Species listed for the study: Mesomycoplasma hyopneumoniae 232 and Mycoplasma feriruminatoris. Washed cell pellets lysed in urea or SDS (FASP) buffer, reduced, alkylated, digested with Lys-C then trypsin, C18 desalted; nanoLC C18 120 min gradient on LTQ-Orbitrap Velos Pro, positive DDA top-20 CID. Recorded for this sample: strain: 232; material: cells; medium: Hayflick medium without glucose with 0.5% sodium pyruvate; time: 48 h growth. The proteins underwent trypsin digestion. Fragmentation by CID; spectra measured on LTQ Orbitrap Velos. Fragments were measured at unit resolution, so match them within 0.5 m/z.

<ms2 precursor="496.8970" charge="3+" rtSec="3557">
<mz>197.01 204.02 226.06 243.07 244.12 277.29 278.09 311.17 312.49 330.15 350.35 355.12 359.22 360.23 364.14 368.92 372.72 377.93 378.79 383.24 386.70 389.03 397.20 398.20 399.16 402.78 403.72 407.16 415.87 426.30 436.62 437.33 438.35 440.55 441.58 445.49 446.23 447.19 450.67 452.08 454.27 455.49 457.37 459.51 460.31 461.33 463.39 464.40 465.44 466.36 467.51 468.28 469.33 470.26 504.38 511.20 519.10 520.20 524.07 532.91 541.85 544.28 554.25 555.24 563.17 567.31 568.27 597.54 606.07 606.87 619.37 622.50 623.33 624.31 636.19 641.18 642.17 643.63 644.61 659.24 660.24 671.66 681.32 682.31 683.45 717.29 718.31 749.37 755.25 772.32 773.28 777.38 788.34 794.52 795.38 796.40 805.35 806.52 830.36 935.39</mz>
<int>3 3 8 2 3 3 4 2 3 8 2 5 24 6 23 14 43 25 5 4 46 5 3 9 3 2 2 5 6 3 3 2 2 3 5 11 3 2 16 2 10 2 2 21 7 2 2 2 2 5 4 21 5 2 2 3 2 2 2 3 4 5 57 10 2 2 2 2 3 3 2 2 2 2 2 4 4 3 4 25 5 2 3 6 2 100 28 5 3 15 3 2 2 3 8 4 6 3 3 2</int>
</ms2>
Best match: SREGNDLYFEMK
Estimated probability: 0.99
Mods: none | Formula: C64H97N17O22S | Theoretical neutral mass: 1487.6715 Da | Intensity explained: 55% | Cleavages seen: 7 of 11 | Source protein: ATP synthase subunit beta (atpD, Q601Z5) | Protein positions: 188-199
Ions assigned: y2 (278.09), y3 (407.16), y4 (554.25), y5 (717.29), y5++ (359.22), y6 (830.36), b2 (244.12), b5 (544.28), b6 (659.24), b6++ (330.15), b7 (772.32), b7++ (386.70), b8 (935.39), b8++ (468.28), b2-H2O (226.06), b3-H2O (355.12), b7-H2O++ (377.93), b8-H2O++ or b8-NH3++ (459.51), y4 13C (555.24), b6 13C (660.24), y5 13C (718.31), b7 13C (773.28)